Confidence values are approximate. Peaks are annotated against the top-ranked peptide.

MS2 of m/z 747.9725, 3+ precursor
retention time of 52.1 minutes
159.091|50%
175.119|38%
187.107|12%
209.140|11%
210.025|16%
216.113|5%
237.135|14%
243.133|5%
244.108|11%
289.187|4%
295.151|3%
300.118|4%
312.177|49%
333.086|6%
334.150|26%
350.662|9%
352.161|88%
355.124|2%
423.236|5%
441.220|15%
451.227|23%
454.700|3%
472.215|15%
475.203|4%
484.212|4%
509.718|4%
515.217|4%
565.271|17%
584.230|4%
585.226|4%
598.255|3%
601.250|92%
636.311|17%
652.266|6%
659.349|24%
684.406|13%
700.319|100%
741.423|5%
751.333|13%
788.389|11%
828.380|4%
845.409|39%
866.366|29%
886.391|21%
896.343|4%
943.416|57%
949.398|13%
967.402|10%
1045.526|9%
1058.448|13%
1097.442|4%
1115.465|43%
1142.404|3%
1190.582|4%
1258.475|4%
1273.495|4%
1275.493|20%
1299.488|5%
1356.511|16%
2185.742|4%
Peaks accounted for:
* 175.119 = y1
* 312.177 = y2
* 441.220 = y3
* 601.250 = y4
* 700.319 = y5
* 350.662 = y5^2
* 886.391 = y6
* 943.416 = y7
* 472.215 = y7^2
* 1058.448 = y8
* 1115.465 = y9
* 1275.493 = y10
* 896.343 = y15^2
* 352.161 = b3
* 451.227 = b4
* 565.271 = b5
* 636.311 = b6
* 751.333 = b7
* 866.366 = b8
* 967.402 = b9
* 484.212 = b9^2
* 1299.488 = b12
* 1356.511 = b13
* 295.151 = y2-NH3
* 584.230 = y4-NH3
* 1258.475 = y10-NH3
* 334.150 = b3-H2O
* 949.398 = b9-H2O
* 475.203 = b9-H2O^2
* 187.107 = a2
* 423.236 = a4
* 209.140 = int. VH-CO
* 216.113 = int. GW-CO
* 237.135 = int. VH
* 244.108 = int. GW
* 333.086 = int. C[Carbamidomethyl]GD
* 159.091 = Imm-W
Peptide candidates:
1) DVHVNADDTC[Carbamidomethyl]GDGWVC[Carbamidomethyl]EHR, 99%
Mods: carbamidomethylation on C10 and carbamidomethylation on C16
Monoisotopic mass: 2240.8964 Da
Cleavages seen: 16 of 18
Protein match: Alpha-amylase (LOC100136478, A0ABM3EGJ1)

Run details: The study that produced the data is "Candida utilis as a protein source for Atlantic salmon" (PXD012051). Organism of origin: Salmo salar. Sample conditions: material: blood plasma. Enzymatic digestion was performed using trypsin. Acquisition instrument: Q Exactive.